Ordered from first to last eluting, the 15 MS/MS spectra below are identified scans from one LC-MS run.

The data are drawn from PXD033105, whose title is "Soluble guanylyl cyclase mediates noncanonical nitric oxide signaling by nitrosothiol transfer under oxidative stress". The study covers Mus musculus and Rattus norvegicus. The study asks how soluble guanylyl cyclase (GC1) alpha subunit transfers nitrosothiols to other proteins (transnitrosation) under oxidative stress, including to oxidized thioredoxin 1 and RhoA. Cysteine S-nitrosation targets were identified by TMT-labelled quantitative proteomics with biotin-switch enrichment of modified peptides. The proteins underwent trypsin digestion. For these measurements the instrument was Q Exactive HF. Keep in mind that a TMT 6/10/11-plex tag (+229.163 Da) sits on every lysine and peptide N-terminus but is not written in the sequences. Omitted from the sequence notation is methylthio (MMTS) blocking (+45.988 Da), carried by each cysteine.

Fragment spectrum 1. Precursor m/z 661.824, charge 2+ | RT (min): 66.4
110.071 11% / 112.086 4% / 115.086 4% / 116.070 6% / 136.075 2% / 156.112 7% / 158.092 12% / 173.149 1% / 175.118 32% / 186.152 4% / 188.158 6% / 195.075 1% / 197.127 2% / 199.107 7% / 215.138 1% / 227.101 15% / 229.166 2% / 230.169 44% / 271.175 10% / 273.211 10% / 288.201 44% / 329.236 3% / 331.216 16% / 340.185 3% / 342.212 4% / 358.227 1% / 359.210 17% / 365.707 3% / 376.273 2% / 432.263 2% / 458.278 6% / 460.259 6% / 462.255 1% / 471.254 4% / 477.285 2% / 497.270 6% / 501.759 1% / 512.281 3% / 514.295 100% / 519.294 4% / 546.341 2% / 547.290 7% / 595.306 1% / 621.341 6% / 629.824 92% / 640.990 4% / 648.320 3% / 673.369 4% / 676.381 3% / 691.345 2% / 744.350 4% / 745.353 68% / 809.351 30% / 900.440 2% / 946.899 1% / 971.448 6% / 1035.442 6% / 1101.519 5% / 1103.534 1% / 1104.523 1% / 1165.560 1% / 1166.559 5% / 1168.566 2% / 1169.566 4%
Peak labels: 175.118 y1 +R, 288.201 y2 +L, 514.295 y4 +PE, 359.210 b1 +E, 460.259 b2 +T, 547.290 b3 +S, 809.351 b5 +M[+15.9949]D, 1035.442 b7 +PE, 158.092 y1-NH3, 271.175 y2-NH3, 497.270 y4-NH3, 900.440 y8-CH4SO, 745.353 b5-CH4SO, 971.448 b7-CH4SO, 331.216 a1, 432.263 a2, 519.294 a3, 629.824 precursor-CH4SO++, 199.107 int(PE-CO), 227.101 int(PE), 340.185 int(PEL), 112.086 imm(R-NH3), 230.169 intact tag
Leading candidate: ETSM[+15.9949]DPELR
Confidence in the match: 99%
Other possibilities: -
PTMs: oxidation on M4

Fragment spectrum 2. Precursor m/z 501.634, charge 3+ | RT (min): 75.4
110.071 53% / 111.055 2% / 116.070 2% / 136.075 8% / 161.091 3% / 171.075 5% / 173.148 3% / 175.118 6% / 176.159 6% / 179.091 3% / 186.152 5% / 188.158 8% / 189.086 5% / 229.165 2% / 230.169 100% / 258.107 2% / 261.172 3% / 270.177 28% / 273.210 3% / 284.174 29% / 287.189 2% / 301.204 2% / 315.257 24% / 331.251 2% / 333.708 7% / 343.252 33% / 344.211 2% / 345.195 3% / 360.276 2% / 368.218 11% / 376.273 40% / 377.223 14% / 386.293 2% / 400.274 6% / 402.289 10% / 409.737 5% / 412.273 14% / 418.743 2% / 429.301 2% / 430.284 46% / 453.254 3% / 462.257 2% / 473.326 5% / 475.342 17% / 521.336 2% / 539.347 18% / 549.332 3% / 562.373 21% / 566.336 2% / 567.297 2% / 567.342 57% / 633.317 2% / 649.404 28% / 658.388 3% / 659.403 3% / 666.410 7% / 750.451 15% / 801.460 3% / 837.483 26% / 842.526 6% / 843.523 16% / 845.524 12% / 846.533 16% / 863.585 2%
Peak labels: 376.273 y1 +K, 475.342 y2 +V, 562.373 y3 +S, 649.404 y4 +S, 750.451 y5 +T, 837.483 y6 +S, 343.252 b1 +I, 430.284 b2 +S, 567.342 b3 +H, 284.174 b3++, 666.410 b4 +V, 333.708 b4++, 377.223 b5++ +S, 412.273 b2-H2O, 549.332 b3-H2O, 368.218 b5-H2O++, 418.743 b6-H2O++, 462.257 b7-H2O++, 315.257 a1, 402.289 a2, 539.347 a3, 161.091 int(ST-CO), 171.075 int(ST-H2O), 189.086 int(ST), 110.071 imm(H), 230.169 intact tag
Leading candidate: ISHVSTSSVK
Confidence in the match: 99%
Other possibilities: -
PTMs: only the fixed ones

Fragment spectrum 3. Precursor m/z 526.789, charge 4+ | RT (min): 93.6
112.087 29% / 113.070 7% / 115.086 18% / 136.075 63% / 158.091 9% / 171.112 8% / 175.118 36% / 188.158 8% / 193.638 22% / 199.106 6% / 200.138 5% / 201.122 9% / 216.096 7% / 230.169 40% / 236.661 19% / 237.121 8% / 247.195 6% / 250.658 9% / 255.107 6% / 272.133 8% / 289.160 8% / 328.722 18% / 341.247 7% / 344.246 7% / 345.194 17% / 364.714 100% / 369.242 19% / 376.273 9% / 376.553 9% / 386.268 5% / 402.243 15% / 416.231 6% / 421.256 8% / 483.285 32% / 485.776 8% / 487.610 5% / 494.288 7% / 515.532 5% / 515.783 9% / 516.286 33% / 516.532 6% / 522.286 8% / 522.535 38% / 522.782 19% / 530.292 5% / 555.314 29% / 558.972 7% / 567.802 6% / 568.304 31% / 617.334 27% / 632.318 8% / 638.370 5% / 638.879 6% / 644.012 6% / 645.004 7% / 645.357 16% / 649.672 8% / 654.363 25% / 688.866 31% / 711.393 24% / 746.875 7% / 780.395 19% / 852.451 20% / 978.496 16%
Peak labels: 175.118 y1 +R, 289.160 y2 +N, 402.243 y3 +L, 516.286 y4 +N, 617.334 y5 +T, 780.395 y6 +Y, 978.496 y8 +PT, 567.802 y9++ +R, 632.318 y10++ +E, 688.866 y11++ +I, 386.268 b1 +R, 193.638 b1++, 250.658 b2++ +N, 364.714 b4++ +LD, 421.256 b5++ +I, 485.776 b6++ +E, 530.292 b11+++, 568.304 b12+++ +N, 644.012 b14+++ +LN, 158.091 y1-NH3, 272.133 y2-NH3, 483.285 b2-NH3, 711.393 b4-NH3, 555.314 b7-NH3++, 654.363 b9-NH3++, 522.286 precursor-H2O++++, 522.535 precursor-NH3++++, 171.112 int(PT-CO), 199.106 int(PT), 216.096 int(TN), 112.087 imm(R-NH3), 136.075 imm(Y), 230.169 intact tag, 522.782 precursor-NH3++++ isotope
Leading candidate: RNLDIERPTYTNLNR
Confidence in the match: 99%
Other possibilities: -
PTMs: only the fixed ones

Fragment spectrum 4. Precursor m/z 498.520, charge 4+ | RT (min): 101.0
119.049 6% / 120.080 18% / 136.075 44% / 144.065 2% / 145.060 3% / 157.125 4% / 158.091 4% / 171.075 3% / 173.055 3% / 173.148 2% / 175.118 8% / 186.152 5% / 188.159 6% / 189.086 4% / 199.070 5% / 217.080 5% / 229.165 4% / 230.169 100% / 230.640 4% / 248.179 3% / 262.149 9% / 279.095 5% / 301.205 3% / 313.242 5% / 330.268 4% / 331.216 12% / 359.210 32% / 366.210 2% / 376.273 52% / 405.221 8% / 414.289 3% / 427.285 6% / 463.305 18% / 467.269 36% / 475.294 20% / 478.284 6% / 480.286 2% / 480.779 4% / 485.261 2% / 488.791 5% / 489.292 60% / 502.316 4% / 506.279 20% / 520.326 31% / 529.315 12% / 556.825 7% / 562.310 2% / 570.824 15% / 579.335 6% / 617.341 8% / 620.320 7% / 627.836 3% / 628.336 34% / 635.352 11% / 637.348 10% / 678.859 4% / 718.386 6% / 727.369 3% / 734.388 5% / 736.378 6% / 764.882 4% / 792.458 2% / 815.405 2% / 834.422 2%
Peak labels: 376.273 y1 +K, 463.305 y2 +S, 520.326 y3 +G, 635.352 y4 +D, 359.210 b1 +E, 506.279 b2 +F, 620.320 b3 +N, 489.292 b4++ +K, 570.824 b5++ +Y, 628.336 b6++ +D, 678.859 b7++ +T, 736.378 b8++ +D, 764.882 b9++ +G, 502.316 y3-H2O, 617.341 y4-H2O, 718.386 y5-H2O, 734.388 y9-H2O++, 480.286 b4-H2O++, 480.779 b4-NH3++, 562.310 b5-NH3++, 727.369 b8-H2O++, 331.216 a1, 478.284 a2, 145.060 int(GS), 173.055 int(DG), 189.086 int(DT-CO), 199.070 int(DT-H2O), 217.080 int(DT), 279.095 int(YD), 120.080 imm(F), 136.075 imm(Y), 230.169 intact tag
Leading candidate: EFNKYDTDGSK
Confidence in the match: 99%
Other possibilities: -
PTMs: only the fixed ones

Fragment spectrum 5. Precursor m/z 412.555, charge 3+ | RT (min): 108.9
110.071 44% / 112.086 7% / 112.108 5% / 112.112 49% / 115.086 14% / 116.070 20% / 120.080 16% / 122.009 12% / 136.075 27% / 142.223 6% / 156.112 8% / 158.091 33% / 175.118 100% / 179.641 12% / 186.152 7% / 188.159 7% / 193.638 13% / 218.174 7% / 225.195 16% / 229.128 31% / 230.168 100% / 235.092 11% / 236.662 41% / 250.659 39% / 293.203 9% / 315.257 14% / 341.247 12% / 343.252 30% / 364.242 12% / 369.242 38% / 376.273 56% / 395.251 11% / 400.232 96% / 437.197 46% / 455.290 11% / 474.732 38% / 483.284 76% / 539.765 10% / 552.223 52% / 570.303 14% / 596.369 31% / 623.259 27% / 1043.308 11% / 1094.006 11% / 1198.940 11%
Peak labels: 175.118 y1 +R, 437.197 y3 +CL, 552.223 y4 +D, 623.259 y5 +A, 193.638 b1++ +R, 250.659 b2++ +N, 400.232 b5++ +LAD, 474.732 b6++ +C, 158.091 y1-NH3, 483.284 b2-NH3, 596.369 b3-NH3, 112.086 imm(R-NH3), 230.168 intact tag
Leading candidate: RNLADCLR
Confidence in the match: 99%
Other possibilities: -
PTMs: only the fixed ones

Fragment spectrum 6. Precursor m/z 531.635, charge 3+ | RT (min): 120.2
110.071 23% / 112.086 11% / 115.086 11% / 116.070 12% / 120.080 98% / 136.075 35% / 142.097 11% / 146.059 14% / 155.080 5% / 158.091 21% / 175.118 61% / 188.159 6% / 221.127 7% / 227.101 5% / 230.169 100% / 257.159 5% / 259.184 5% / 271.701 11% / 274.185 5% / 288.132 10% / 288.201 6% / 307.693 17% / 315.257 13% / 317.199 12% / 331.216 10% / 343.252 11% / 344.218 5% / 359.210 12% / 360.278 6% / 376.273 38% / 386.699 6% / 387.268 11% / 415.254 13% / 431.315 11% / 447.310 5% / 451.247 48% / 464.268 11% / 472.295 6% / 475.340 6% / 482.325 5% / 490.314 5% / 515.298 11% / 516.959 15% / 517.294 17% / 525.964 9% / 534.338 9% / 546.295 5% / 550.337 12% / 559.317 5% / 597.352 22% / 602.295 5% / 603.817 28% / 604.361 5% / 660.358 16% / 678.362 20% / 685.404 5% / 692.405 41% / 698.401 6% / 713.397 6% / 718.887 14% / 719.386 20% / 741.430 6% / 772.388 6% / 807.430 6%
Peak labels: 175.118 y1 +R, 274.185 y2 +V, 387.268 y3 +L, 534.338 y4 +F, 692.405 y6 +GT, 807.430 y7 +D, 343.252 b1 +L, 307.693 b3++ +RD, 451.247 b6++ +TAD, 603.817 b9++ +GTF, 660.358 b10++ +L, 158.091 y1-NH3, 257.159 y2-NH3, 482.325 b2-NH3, 597.352 b3-NH3, 698.401 b4-NH3, 315.257 a1, 525.964 precursor-NH3+++, 112.086 imm(R-NH3), 120.080 imm(F), 230.169 intact tag
Leading candidate: LRDTADGTFLVR
Confidence in the match: 99%
Other possibilities: -
PTMs: only the fixed ones

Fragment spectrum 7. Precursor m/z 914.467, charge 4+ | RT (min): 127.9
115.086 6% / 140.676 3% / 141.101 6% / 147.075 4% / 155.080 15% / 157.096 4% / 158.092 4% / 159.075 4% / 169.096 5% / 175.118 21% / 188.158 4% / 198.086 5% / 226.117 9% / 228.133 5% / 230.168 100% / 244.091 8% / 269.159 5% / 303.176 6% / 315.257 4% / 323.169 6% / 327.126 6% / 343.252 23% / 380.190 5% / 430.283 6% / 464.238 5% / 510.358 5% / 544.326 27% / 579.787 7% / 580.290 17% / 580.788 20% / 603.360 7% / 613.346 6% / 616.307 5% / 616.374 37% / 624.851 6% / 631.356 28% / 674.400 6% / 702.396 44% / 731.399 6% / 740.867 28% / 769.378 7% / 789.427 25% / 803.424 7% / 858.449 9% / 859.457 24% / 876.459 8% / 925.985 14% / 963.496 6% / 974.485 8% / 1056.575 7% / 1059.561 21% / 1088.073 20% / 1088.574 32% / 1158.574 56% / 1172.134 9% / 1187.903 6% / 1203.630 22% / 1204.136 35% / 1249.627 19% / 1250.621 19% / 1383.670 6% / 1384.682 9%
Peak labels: 175.118 y1 +R, 303.176 y2 +Q, 616.374 y5 +TLV, 731.399 y6 +D, 859.457 y7 +Q, 974.485 y8 +D, 1158.574 y10 +PS, 579.787 y10++, 1383.670 y12 +PQ, 740.867 y13++ +P, 769.378 y14++ +G, 1203.630 y20++, 343.252 b1 +I, 430.283 b2 +S, 544.326 b3 +N, 631.356 b4 +S, 702.396 b5 +A, 789.427 b6 +S, 876.459 b7 +S, 963.496 b8 +S, 1249.627 b12, 925.985 b15++ +PM[+15.9949]K, 1059.561 b18++ +PAV, 1088.073 b19++ +G, 158.092 y1-NH3, 613.346 b4-H2O, 858.449 b7-H2O, 315.257 a1, 603.360 a4, 674.400 a5, 141.101 int(AP-CO), 155.080 int(GP), 157.096 int(VG), 159.075 int(SA), 169.096 int(AP), 226.117 int(PQ), 228.133 int(VQ), 244.091 int(DQ), 323.169 int(PPQ), 380.190 int(GPPQ), 230.168 intact tag, 1088.574 b19++ isotope, 1204.136 y20++ isotope, 1250.621 b12 isotope, 1384.682 y12 isotope
Leading candidate: ISNSASSSGTGAPM[+15.9949]KPAVGPPQPSDQDTLVQR
Confidence in the match: 99%
Other possibilities: -
PTMs: oxidation on M14
Organism: Rattus norvegicus

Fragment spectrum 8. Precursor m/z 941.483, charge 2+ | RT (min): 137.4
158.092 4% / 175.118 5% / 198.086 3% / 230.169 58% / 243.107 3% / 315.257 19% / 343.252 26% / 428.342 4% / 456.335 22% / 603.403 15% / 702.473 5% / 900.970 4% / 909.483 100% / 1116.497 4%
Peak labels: 175.118 y1 +R, 343.252 b1 +I, 456.335 b2 +L, 603.403 b3 +F, 702.473 b4 +V, 158.092 y1-NH3, 1116.497 y11-CH4SO, 315.257 a1, 428.342 a2, 909.483 precursor-CH4SO++, 230.169 intact tag
Leading candidate: ILFVNQGSEM[+15.9949]ASQGR
Confidence in the match: 90%
Other possibilities: -
PTMs: oxidation on M10

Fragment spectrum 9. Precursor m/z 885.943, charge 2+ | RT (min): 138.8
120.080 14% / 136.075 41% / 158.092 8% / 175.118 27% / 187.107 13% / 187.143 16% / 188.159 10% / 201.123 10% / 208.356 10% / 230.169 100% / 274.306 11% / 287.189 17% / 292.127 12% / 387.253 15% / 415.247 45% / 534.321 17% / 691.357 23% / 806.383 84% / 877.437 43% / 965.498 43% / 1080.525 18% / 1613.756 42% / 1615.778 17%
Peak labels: 175.118 y1 +R, 965.498 y8, 1080.525 y9 +D, 287.189 b1 +G, 415.247 b2 +Q, 691.357 b4 +FE, 806.383 b5 +D, 158.092 y1-NH3, 387.253 a2, 534.321 a3, 201.123 int(VT), 292.127 int(YQ), 120.080 imm(F), 136.075 imm(Y), 230.169 intact tag
Leading candidate: GQFEDVTLYQGER
Confidence in the match: 90%
Other possibilities: -
PTMs: only the fixed ones
Organism: Rattus norvegicus

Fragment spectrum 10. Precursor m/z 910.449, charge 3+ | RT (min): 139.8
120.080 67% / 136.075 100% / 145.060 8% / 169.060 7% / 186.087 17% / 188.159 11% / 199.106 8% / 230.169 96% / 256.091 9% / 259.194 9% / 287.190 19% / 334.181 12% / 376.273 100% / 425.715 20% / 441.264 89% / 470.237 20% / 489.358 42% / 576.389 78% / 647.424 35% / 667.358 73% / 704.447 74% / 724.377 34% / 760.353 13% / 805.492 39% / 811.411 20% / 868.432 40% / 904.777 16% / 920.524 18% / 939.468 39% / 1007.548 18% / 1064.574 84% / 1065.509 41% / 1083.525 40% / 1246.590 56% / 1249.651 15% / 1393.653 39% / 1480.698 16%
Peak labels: 376.273 y1 +K, 489.358 y2 +L, 576.389 y3 +S, 647.424 y4 +A, 704.447 y5 +G, 805.492 y6 +T, 920.524 y7 +D, 1007.548 y8 +S, 1064.574 y9 +G, 1249.651 y11 +GQ, 287.190 b1 +G, 441.264 b3 +PG, 667.358 b5 +PE, 724.377 b6 +G, 811.411 b7 +S, 868.432 b8 +G, 939.468 b9 +A, 1083.525 b11 +GS, 1246.590 b12 +Y, 1393.653 b13 +F, 1065.509 b11-H2O, 259.194 a1, 904.777 precursor-NH3+++, 145.060 int(GS), 186.087 int(GQ), 120.080 imm(F), 136.075 imm(Y), 230.169 intact tag
Leading candidate: GPGPEGSGAGSYFSGQGSDTGASLK
Confidence in the match: 99%
Other possibilities: -
PTMs: only the fixed ones

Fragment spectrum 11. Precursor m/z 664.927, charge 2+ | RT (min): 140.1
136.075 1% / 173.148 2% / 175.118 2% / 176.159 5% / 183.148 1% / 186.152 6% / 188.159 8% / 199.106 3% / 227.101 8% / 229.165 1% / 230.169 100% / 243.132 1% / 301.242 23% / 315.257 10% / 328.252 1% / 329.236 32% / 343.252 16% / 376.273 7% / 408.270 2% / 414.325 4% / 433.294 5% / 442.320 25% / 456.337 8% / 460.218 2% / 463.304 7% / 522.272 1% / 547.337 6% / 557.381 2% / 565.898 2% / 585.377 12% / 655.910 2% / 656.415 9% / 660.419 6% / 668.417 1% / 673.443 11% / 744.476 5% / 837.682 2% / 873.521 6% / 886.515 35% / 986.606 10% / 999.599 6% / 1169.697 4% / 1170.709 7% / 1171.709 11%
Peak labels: 376.273 y1 +K, 463.304 y2 +S, 673.443 y4 +PI, 744.476 y5 +A, 873.521 y6 +E, 986.606 y7 +I, 343.252 b1 +I, 456.337 b2 +I, 585.377 b3 +E, 656.415 b4 +A, 315.257 a1, 557.381 a3, 230.169 intact tag
Leading candidate: IIEAPISK
Confidence in the match: 99%
Other possibilities: -
PTMs: only the fixed ones
Looks chimeric with: VIPELNGK, charge 2, m/z 664.42; its peaks: 433.294 y2, 442.320 b2, 547.337 y3, 660.419 y4, 668.417 b4, 886.515 y6, 999.599 y7

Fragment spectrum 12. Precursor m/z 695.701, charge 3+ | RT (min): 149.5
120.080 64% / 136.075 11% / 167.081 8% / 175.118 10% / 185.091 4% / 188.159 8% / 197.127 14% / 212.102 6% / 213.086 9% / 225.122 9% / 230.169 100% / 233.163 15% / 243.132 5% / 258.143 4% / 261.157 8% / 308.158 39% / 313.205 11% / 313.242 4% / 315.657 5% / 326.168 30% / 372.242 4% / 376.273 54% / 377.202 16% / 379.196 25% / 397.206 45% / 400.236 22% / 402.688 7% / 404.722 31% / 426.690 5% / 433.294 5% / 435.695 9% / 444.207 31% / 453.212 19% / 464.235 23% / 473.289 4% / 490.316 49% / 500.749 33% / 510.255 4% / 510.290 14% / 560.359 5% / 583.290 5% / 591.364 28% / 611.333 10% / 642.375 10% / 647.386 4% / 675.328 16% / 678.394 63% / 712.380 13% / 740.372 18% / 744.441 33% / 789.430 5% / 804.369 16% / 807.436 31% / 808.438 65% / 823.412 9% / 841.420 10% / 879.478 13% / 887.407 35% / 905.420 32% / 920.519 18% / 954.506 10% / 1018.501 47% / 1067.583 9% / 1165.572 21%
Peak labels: 376.273 y1 +K, 490.316 y2 +N, 591.364 y3 +T, 678.394 y4 +S, 807.436 y5 +E, 920.519 y6 +L, 1067.583 y7 +F, 377.202 b1 +M[+15.9949], 464.235 b2 +S, 675.328 b4 +PN, 804.369 b5 +E, 905.420 b6 +T, 1018.501 b7 +L, 1165.572 b8 +F, 473.289 y2-NH3, 789.430 y5-H2O, 400.236 b2-CH4SO, 611.333 b4-CH4SO, 740.372 b5-CH4SO, 841.420 b6-CH4SO, 887.407 b6-H2O, 954.506 b7-CH4SO, 167.081 int(SP-H2O), 185.091 int(SP), 212.102 int(PN), 225.122 int(LE-H2O), 233.163 int(LF-CO), 243.132 int(LE), 261.157 int(LF), 120.080 imm(F), 230.169 intact tag
Leading candidate: M[+15.9949]SPNETLFLESTNK
Confidence in the match: 99%
Other possibilities: -
PTMs: oxidation on M1

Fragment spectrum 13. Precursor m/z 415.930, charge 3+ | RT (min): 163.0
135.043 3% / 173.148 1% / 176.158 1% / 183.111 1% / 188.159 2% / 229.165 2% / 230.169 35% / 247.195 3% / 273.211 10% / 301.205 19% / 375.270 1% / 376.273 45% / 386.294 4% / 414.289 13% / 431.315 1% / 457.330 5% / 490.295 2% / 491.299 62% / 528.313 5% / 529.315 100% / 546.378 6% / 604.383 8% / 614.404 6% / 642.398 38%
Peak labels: 376.273 y1 +K, 491.299 y2 +D, 604.383 y3 +L, 301.205 b1 +A, 414.289 b2 +L, 529.315 b3 +D, 642.398 b4 +L, 273.211 a1, 386.294 a2, 614.404 a4, 230.169 intact tag
Leading candidate: ALDLLDK
Confidence in the match: 85%
Other possibilities: ALDLIDK 10%
Leucine and isoleucine cannot be told apart here.
PTMs: only the fixed ones

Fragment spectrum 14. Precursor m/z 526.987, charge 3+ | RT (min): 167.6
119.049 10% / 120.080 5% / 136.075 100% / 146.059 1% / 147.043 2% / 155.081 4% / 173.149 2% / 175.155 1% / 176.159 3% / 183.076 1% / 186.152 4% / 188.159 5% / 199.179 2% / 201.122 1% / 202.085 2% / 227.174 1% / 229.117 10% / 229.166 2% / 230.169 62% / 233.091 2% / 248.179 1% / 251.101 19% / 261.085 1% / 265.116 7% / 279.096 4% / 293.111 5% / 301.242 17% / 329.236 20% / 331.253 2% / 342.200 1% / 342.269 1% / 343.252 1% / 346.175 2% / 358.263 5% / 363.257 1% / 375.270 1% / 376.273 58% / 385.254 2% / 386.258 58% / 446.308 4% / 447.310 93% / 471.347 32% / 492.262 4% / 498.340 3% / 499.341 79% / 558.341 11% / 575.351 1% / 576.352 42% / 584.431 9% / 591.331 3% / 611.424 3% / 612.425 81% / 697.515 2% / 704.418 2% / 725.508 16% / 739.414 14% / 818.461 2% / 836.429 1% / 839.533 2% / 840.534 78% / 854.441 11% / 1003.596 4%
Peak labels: 376.273 y1 +K, 447.310 y2 +A, 576.352 y3 +E, 739.414 y4 +Y, 854.441 y5 +D, 329.236 b1 +V, 386.258 b2 +G, 499.341 b3 +L, 612.425 b4 +L, 725.508 b5 +L, 840.534 b6 +D, 1003.596 b7 +Y, 558.341 y3-H2O, 836.429 y5-H2O, 301.242 a1, 358.263 a2, 471.347 a3, 584.431 a4, 697.515 a5, 199.179 int(LL-CO), 201.122 int(LD-CO), 227.174 int(LL), 229.117 int(LD), 251.101 int(DY-CO), 265.116 int(YE-CO), 279.096 int(DY), 293.111 int(YE), 342.200 int(LLD), 136.075 imm(Y), 230.169 intact tag
Leading candidate: VGLLLDYEAK
Confidence in the match: 99%
Other possibilities: -
PTMs: only the fixed ones

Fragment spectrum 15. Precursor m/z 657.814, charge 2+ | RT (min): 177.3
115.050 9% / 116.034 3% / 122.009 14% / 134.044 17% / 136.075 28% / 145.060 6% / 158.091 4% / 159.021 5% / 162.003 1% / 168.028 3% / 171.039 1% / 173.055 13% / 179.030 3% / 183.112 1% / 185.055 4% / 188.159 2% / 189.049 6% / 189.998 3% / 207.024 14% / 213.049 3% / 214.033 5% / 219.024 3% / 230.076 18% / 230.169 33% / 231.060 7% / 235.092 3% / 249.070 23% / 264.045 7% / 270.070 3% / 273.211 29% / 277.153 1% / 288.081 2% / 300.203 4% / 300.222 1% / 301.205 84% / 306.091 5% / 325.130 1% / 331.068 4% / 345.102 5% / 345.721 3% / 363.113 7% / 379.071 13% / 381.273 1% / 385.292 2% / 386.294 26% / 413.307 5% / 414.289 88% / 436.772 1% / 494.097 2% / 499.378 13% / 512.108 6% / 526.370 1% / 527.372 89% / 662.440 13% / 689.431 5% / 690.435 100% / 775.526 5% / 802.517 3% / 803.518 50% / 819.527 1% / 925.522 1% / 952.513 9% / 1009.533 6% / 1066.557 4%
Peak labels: 134.044 y1 +D, 249.070 y2 +D, 306.091 y3 +G, 363.113 y4 +G, 512.108 y5 +C, 301.205 b1 +A, 414.289 b2 +L, 527.372 b3 +L, 690.435 b4 +Y, 803.518 b5 +L, 952.513 b6 +C, 1009.533 b7 +G, 1066.557 b8 +G, 116.034 y1-H2O, 231.060 y2-H2O, 288.081 y3-H2O, 345.102 y4-H2O, 494.097 y5-H2O, 273.211 a1, 386.294 a2, 499.378 a3, 662.440 a4, 775.526 a5, 115.050 int(GG), 145.060 int(GD-CO), 173.055 int(GD), 179.030 int(CG-CO), 207.024 int(CG), 230.076 int(GGD), 264.045 int(CGG), 277.153 int(LY), 379.071 int(CGGD), 136.075 imm(Y), 230.169 intact tag
Leading candidate: ALLYLCGGDD
Confidence in the match: 99%
Other possibilities: -
PTMs: only the fixed ones